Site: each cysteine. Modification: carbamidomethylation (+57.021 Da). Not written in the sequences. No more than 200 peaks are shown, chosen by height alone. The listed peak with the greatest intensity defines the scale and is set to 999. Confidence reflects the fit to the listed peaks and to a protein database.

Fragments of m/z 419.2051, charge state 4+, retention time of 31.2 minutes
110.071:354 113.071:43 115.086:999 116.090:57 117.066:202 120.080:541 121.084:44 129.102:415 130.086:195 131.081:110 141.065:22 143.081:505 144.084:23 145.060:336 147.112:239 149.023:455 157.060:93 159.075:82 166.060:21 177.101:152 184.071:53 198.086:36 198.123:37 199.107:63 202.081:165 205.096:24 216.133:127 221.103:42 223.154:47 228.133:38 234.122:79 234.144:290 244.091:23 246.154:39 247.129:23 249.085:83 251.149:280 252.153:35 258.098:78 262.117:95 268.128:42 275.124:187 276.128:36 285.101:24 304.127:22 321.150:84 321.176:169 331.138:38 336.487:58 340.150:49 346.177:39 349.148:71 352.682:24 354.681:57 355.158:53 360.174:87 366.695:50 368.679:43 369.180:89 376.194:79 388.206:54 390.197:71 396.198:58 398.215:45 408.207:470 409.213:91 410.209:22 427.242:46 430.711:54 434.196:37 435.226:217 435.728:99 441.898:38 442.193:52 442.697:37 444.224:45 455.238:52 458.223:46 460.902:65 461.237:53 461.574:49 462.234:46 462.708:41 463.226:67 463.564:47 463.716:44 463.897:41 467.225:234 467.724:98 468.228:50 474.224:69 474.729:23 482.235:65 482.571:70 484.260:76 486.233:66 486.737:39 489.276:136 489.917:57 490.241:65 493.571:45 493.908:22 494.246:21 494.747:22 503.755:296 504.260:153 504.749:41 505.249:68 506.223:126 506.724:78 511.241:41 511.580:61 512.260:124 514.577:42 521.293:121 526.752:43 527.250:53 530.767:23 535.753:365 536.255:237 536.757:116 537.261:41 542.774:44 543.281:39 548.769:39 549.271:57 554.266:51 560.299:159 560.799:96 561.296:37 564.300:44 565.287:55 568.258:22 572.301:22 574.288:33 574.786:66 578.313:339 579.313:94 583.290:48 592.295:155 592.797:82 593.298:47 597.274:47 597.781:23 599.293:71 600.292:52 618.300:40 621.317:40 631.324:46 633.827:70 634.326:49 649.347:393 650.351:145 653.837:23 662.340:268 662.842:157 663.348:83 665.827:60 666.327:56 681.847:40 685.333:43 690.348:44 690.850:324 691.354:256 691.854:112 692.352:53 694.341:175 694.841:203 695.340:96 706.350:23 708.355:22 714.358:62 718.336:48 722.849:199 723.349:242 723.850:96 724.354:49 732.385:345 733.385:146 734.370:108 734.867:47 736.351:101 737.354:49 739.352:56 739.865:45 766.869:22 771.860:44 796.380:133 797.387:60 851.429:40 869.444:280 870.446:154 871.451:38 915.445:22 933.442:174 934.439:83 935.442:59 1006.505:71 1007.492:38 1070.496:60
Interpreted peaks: 110.071 immonium H, 115.086 a2, 116.090 a2 isotope, 117.066 int(SG-CO), 120.080 immonium F, 121.084 immonium F isotope, 129.102 y1-H2O, 130.086 y1-NH3, 131.081 int(AS-CO), 141.065 int(AS-H2O), 143.081 b2, 144.084 b2 isotope, 145.060 int(SG), 147.112 y1, 159.075 int(AS), 177.101 int(GF-CO), 184.071 int(SGG-H2O), 202.081 int(SGG), 205.096 int(GF), 216.133 y2-H2O, 223.154 int(LH-CO), 234.144 y2, 247.129 int(HH-CO), 251.149 int(LH), 252.153 int(LH) isotope, 262.117 int(GGF), 275.124 int(HH), 276.128 int(HH) isotope, 285.101 int(HM(ox)), 321.176 y3, 349.148 int(SGGF), 388.206 int(LHH), 390.197 y4-H2O, 398.215 int(FLH), 408.207 y4, 409.213 y4 isotope, 430.711 b9-H2O++, 435.226 y9-CH4SO++, 435.728 y9-CH4SO++ isotope, 444.224 y12+++, 455.238 int(GFLH), 458.223 y9-H2O++, 463.226 y13+++, 463.564 y13+++ isotope, 463.897 y13+++ 2nd isotope, 467.225 y9++, 467.724 y9++ isotope, 468.228 y9++ 2nd isotope, 482.235 y14+++, 482.571 y14+++ isotope, 503.755 y10-CH4SO++, 504.260 y10-CH4SO++ isotope, 511.241 y15+++, 511.580 y15+++ isotope, 521.293 y5, 526.752 y10-H2O++, 527.250 y10-H2O++ isotope, 535.753 y10++, 536.255 y10++ isotope, 536.757 y10++ 2nd isotope, 537.261 y10++ 3rd isotope, 560.299 y6-H2O, 568.258 b12-H2O++, 578.313 y6, 579.313 y6 isotope, 583.290 y11-H2O++, 592.295 y11++, 592.797 y11++ isotope, 593.298 y11++ 2nd isotope, 633.827 y12-CH4SO++, 634.326 y12-CH4SO++ isotope, 649.347 y7, 650.351 y7 isotope, 662.340 y13-CH4SO++, 662.842 y13-CH4SO++ isotope, 663.348 y13-CH4SO++ 2nd isotope, 665.827 y12++, 666.327 y12++ isotope, 685.333 y13-H2O++, 690.850 y14-CH4SO++, 691.354 y14-CH4SO++ isotope, 691.854 y14-CH4SO++ 2nd isotope, 692.352 y14-CH4SO++ 3rd isotope, 694.341 y13++, 694.841 y13++ isotope, 695.340 y13++ 2nd isotope, 722.849 y14++, 723.349 b8-H2O, 724.354 b8-H2O isotope, 732.385 y8-CH4SO, 733.385 y8-CH4SO isotope, 796.380 y8, 797.387 y8 isotope, 869.444 y9-CH4SO, 870.446 y9-CH4SO isotope, 871.451 y9-CH4SO 2nd isotope, 933.442 y9, 934.439 y9 isotope, 935.442 y9 2nd isotope, 1006.505 y10-CH4SO, 1070.496 y10
Top hit: AASGGFLHHM(ox)AGLSSSK 0.99
Backbone bonds with an ion: 15 of 16
Residues whose order the peaks leave open: none

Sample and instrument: The material is from Homo sapiens. For these spectra the fragmentation method was HCD.